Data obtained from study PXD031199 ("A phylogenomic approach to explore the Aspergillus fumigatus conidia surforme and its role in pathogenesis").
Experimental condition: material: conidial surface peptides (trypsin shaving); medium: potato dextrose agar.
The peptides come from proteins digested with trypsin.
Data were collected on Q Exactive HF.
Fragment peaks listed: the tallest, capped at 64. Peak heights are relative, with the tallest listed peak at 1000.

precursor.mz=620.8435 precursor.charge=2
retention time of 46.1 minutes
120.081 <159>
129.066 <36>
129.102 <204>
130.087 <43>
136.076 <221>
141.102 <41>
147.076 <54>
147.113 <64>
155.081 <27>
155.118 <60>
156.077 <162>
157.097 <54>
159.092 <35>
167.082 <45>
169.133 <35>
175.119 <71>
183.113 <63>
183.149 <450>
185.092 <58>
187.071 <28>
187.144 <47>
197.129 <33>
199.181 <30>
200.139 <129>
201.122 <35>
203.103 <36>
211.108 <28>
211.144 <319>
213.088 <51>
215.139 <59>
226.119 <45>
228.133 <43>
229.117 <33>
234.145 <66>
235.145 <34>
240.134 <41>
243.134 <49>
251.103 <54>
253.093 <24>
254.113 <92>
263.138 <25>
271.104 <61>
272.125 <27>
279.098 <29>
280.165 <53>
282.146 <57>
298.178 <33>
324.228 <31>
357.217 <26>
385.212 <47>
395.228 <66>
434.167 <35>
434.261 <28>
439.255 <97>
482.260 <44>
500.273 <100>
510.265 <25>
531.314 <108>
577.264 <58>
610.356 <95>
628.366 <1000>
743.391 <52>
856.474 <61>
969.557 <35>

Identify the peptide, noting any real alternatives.
- SSPLIDPPSLSK (very strong, 99%)

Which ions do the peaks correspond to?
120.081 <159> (none)
129.066 <36> (none)
129.102 <204> (y_1-H2O)
130.087 <43> (y_1-NH3)
136.076 <221> (none)
141.102 <41> (none)
147.076 <54> (a_2)
147.113 <64> (y_1)
155.081 <27> (none)
155.118 <60> (none)
156.077 <162> (none)
157.097 <54> (none)
159.092 <35> (none)
167.082 <45> (none)
169.133 <35> (none)
175.119 <71> (none)
183.113 <63> (none)
183.149 <450> (none)
185.092 <58> (none)
187.071 <28> (none)
187.144 <47> (none)
197.129 <33> (none)
199.181 <30> (none)
200.139 <129> (none)
201.122 <35> (none)
203.103 <36> (none)
211.108 <28> (none)
211.144 <319> (none)
213.088 <51> (none)
215.139 <59> (none)
226.119 <45> (none)
228.133 <43> (none)
229.117 <33> (none)
234.145 <66> (y_2)
235.145 <34> (none)
240.134 <41> (none)
243.134 <49> (none)
251.103 <54> (none)
253.093 <24> (none)
254.113 <92> (b_3-H2O)
263.138 <25> (none)
271.104 <61> (none)
272.125 <27> (b_3)
279.098 <29> (none)
280.165 <53> (int. SPL-H2O)
282.146 <57> (int. PPS)
298.178 <33> (int. SPL)
324.228 <31> (int. PLI)
357.217 <26> (none)
385.212 <47> (b_4)
395.228 <66> (int. PPSL)
434.167 <35> (none)
434.261 <28> (y_4)
439.255 <97> (int. PLID)
482.260 <44> (int. PPSLS)
500.273 <100> (none)
510.265 <25> (none)
531.314 <108> (y_5)
577.264 <58> (none)
610.356 <95> (y_6-H2O)
628.366 <1000> (y_6)
743.391 <52> (y_7)
856.474 <61> (y_8)
969.557 <35> (y_9)

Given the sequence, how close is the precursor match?
Error in ppm: +1.1 (calculated m/z 620.8428).

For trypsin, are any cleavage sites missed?
None were missed.